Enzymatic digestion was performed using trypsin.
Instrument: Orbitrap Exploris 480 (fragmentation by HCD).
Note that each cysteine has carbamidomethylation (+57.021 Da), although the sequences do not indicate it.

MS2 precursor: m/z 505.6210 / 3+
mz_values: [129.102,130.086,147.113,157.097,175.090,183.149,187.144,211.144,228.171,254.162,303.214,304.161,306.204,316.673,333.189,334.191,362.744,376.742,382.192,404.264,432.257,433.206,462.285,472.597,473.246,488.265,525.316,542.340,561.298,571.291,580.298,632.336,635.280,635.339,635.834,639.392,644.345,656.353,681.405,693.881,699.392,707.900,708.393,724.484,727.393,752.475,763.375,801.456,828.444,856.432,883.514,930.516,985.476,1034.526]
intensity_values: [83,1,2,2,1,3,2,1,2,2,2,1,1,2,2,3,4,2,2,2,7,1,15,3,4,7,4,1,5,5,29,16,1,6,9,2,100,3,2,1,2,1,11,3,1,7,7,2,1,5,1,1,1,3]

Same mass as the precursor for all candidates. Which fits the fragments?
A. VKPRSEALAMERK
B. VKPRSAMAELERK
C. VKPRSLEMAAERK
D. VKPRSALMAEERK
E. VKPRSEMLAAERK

Answer: D (VKPRSALMAEERK).

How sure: very strong
Peak identities: 644.345 y11++; 129.102 y1-H2O+; 632.336 y5+; 708.393 y12++; 635.834 y11-NH3++; 763.375 y6+; 752.475 b7+; 432.257 y3+; 635.339 y11-H2O++; 561.298 y4+; 525.316 internal PRSAL; 1034.526 y9+; 724.484 a7+; 656.353 internal PRSALM; 472.597 y12+++; 228.171 b2+; 147.113 y1+; 316.673 y5++; 303.214 y2+; 254.162 internal PR; 382.192 y6++; 639.392 b6+; 699.392 y12-H2O++; 376.742 b7++; 130.086 y1-NH3+; 211.144 b2-NH3+; 883.514 b8+